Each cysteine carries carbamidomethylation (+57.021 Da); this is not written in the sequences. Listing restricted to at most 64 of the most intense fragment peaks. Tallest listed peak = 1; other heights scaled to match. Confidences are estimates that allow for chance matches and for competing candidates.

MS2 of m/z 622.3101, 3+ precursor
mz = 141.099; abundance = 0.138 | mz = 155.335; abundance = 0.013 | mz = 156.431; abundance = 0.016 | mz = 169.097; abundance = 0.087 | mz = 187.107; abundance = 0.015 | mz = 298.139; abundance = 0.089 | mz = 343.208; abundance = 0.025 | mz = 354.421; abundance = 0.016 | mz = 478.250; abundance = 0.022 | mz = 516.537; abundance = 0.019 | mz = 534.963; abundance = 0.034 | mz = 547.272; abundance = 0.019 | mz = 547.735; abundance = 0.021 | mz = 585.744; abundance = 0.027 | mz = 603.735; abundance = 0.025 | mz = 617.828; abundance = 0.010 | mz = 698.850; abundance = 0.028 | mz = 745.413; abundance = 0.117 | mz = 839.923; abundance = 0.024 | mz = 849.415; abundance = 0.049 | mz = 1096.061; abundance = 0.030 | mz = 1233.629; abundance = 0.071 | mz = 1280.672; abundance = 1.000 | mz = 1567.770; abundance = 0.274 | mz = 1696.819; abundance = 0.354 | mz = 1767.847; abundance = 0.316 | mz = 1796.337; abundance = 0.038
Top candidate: PAEATDPVEQRAQEAPR - 90%
Monoisotopic mass: 1863.9075 Da; Precursor error: +0.5 ppm; Explained intensity: 76%; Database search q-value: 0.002; Protein: Cholecystokinin (Cck, P09240); Protein positions: 25-41; Protein's organism: Mus musculus; Neutral mass: 1863.908 Da
Peak identities:
b2	169.097
b3	298.139
y3	343.208
y8²⁺	478.250
y15-H2O²⁺	839.923
y11	1280.672
y14	1567.770
y15	1696.819
y16	1767.847

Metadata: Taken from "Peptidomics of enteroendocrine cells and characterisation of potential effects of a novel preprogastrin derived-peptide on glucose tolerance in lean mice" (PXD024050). Sample: Mus musculus. The analysis was done without digesting the sample with a protease. Measurements were performed with Q Exactive as the instrument.